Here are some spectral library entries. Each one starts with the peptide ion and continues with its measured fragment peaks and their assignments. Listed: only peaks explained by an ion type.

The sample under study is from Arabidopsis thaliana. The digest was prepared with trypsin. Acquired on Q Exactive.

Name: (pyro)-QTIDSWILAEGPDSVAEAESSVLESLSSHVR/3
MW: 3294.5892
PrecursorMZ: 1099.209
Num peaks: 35
441.200 11 b4
510.221 12 b5-H2O
528.232 18 b5
585.317 6 y5
686.320 6 a6
696.299 40 b6-H2O
714.319 11 b6
785.430 10 y7
809.383 3 b7-H2O
827.397 18 b7
914.468 11 y8
940.475 5 b8
943.980 3 y18++
1011.515 2 b9
1027.555 22 y9
1041.517 1 y20-NH3++
1050.017 20 y20++
1069.525 4 y21-H2O++
1078.529 66 y21++
1126.622 7 y10
1134.041 5 y22-H2O++
1143.054 26 y22++
1178.567 49 y23++
1213.666 16 y11
1235.112 56 y24++
1282.636 2 y25-H2O++
1291.651 18 y25++
1300.688 36 y12
1429.734 41 y13
1500.768 49 y14
1629.813 44 y15
1682.849 6 y16-H2O
1700.844 100 y16
1799.914 10 y17
1886.954 11 y18
Conf.: high

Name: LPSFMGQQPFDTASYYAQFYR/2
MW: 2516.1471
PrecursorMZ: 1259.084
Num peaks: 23
463.204 2 internal PSFM
613.310 1 y4
648.285 1 internal PSFMGQ
684.349 2 y5
761.371 3 b7
847.418 3 y6
871.412 2 b8-H2O
889.422 5 b8
1010.485 1 y7
1097.512 4 y8
1168.543 3 y9
1202.537 2 y20++
1269.595 13 y10
1384.627 7 y11
1531.695 5 y12
1610.725 3 y13-H2O
1628.742 100 y13
1738.766 13 y14-H2O
1756.807 12 y14
1884.859 6 y15
1941.889 28 y16
2072.917 8 y17
2307.008 8 y19
Conf.: high

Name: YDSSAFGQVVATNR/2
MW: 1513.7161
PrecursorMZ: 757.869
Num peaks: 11
390.214 9 y3
506.196 4 b5-H2O
560.320 29 y5
659.387 25 y6
787.446 19 y7
827.439 6 y8-NH3
844.466 100 y8
991.534 95 y9
1062.573 35 y10
1149.597 25 y11
1236.632 27 y12
Conf.: high